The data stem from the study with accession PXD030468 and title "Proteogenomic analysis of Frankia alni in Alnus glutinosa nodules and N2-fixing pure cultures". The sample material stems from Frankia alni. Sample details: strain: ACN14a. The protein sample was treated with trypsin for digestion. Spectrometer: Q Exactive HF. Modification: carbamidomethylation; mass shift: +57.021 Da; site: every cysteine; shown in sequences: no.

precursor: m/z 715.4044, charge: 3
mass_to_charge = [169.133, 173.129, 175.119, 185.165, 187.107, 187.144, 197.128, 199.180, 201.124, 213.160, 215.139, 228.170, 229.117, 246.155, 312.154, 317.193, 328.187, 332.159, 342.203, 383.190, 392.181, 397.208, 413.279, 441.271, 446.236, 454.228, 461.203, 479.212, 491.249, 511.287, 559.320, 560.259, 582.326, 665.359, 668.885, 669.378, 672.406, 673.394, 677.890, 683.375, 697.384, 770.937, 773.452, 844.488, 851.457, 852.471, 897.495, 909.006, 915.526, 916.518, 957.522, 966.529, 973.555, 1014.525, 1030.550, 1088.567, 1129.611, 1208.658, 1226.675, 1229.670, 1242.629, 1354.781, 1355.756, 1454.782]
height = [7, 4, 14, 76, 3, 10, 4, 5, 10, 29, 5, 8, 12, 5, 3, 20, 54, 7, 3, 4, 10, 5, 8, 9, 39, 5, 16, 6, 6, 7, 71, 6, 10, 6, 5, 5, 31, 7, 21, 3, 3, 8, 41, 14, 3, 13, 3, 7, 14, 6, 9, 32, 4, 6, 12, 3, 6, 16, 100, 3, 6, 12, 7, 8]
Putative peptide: VIDLYSVKPVDAATLLEAAR 0.99
Mods: none
Formula: C97H162N24O30
Calculated monoisotopic mass: 2143.1889 Da
Matched intensity: 86%
Cleavages seen: 17 of 19
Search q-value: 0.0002
Fragment matches: y1 at 175.12 | y2 at 246.16 | y3 at 317.19 | y4 at 446.24 | y5 at 559.32 | y6 at 672.41 | y7 at 773.45 | y8 at 844.49 | y9 at 915.53 | y10 at 1030.55 | y11 at 1129.61 | y12 at 1226.68 | y13 at 1354.78 | y13²⁺ at 677.89 | y15²⁺ at 770.94 | y16²⁺ at 852.47 | y17²⁺ at 909.01 | y18²⁺ at 966.53 | b2 at 213.16 | b3 at 328.19 | b4 at 441.27 | b11 at 1229.67 | y12-H2O at 1208.66 | y13-H2O²⁺ at 668.89 | y13-NH3²⁺ at 669.38 | y18-H2O²⁺ at 957.52 | b14-H2O at 1454.78 | a2 at 185.17 | a4 at 413.28 | int. PV-CO at 169.13 | int. SV at 187.11 | int. TL-CO at 187.14 | int. PV at 197.13 | int. ID-CO at 201.12 | int. TL at 215.14 | int. VK at 228.17 | int. ID at 229.12 | int. PVD at 312.15 | int. IDL at 342.20 | int. PVDA at 383.19 | int. DLY at 392.18 | int. PVDAA at 454.23 | int. DLYS at 479.21